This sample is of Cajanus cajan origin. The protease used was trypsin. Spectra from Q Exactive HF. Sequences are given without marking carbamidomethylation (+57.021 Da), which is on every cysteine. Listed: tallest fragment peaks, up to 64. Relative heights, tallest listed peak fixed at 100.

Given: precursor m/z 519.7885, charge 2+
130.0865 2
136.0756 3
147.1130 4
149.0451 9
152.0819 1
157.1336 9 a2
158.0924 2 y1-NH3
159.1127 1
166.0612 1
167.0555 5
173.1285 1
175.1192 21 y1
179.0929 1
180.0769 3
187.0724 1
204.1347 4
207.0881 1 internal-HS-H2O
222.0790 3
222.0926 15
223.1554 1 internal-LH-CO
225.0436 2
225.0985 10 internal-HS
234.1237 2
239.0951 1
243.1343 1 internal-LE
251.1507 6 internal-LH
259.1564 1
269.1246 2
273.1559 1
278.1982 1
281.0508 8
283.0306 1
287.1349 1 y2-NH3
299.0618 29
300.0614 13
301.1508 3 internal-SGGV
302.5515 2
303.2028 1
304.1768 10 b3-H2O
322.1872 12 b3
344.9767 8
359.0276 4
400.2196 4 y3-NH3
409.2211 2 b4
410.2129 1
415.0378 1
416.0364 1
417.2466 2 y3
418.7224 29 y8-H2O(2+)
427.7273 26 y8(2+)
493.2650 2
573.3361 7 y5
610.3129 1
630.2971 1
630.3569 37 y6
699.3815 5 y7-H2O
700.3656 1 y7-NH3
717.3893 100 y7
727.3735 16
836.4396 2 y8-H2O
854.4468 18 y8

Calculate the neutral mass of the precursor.
With 1.00728 as the proton mass, (m/z − 1.00728) × 2 = 1037.562 Da.

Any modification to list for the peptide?
No modifications to list.

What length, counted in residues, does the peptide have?
A total of 10 residues.

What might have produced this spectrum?
ALHSGGVLER
ID confidence: almost certain
Runners-up: none found

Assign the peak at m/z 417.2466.
You are looking at y3 at m/z 417.2466, which corresponds to the last 3 residues (LER), charge 1+.

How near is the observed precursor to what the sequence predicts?
The calculated m/z comes out at 519.7882, for an error of +0.6 ppm.

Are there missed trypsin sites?
It has none.

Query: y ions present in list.
y1, y3, y5, y6, y7 and y8.